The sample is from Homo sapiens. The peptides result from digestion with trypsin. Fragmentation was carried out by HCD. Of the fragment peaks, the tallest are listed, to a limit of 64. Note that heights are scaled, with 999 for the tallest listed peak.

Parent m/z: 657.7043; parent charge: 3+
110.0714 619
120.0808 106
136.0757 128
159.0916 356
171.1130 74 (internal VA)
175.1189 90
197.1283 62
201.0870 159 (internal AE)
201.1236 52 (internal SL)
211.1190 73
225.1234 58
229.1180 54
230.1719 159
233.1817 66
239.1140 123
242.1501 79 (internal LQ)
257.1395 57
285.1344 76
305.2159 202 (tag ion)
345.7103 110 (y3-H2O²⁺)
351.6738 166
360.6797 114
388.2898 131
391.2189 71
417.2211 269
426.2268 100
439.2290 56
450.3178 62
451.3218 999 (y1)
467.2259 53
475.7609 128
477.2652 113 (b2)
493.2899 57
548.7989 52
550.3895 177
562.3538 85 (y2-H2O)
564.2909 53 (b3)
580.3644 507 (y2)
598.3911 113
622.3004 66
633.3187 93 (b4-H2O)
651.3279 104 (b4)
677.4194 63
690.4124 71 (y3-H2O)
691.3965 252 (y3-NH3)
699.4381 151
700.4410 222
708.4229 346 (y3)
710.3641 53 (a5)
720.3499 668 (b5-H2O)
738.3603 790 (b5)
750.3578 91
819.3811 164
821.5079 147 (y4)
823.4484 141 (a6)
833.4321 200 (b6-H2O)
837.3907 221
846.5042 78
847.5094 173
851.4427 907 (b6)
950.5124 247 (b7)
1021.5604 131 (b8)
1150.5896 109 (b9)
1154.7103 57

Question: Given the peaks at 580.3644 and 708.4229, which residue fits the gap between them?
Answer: The observed gap, 128.0585, agrees with the residue mass of glutamine (Q), 128.0586.

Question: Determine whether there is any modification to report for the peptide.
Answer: Yes, the peptide bears a TMTpro tag on the N-terminus and a TMTpro tag on K13.

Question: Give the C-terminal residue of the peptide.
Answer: Residue: lysine (K).

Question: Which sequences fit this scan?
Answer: (tmtpro)-GDSSSLVAELQEK(tmtpro)
Certainty: 0.99

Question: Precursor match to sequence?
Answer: Since the calculated m/z is 657.7012, the error works out to +4.7 ppm.

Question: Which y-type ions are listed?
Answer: y1, y2, y3 and y4.

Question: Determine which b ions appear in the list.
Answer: b2, b3, b4, b5, b6, b7, b8 and b9.